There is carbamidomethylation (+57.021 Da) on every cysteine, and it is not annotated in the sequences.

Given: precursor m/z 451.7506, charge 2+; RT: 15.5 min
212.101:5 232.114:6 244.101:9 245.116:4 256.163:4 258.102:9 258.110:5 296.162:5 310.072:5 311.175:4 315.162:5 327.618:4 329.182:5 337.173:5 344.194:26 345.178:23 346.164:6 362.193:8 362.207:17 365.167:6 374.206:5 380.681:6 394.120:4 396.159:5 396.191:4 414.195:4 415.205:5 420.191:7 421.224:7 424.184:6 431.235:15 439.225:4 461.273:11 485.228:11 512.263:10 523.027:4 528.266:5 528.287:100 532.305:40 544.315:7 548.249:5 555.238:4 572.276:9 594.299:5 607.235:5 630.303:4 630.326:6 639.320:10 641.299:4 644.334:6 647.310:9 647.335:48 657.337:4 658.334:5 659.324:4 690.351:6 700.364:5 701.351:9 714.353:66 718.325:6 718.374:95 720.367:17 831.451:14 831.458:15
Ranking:
- ALADAVQSK	99%
Precursor mass error: -0.3 ppm | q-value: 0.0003 | Source protein: Short chain dehydrogenase (CCNA_02422, A0A0H3CAL7) | Protein's organism: Caulobacter vibrioides | Neutral mass: 901.487 Da | Residues whose order the peaks leave open: Q7-K9
Matched peaks: b3+ 256.163, ADA internal 258.110, y6-H2O++ 315.162, y3-H2O+ 344.194, y3-NH3+ 345.178, y3+ 362.207, y4+ 461.273, y5+ 532.305, y6-NH3+ 630.303, y6+ 647.335, y7-H2O+ 700.364, y7-NH3+ 701.351, y7+ 718.374, y8+ 831.458
Probably mixed in: WGEPNAAR (2+, m/z 450.72): y4+ 431.235, y5+ 528.287, y6+ 657.337, y7+ 714.353

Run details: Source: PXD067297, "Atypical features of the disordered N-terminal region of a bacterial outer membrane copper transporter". The sample material stems from Caulobacter vibrioides NA1000. Experimental condition: strain: NA1000; medium: PYE. The peptides result from digestion with trypsin. The instrument was timsTOF Pro.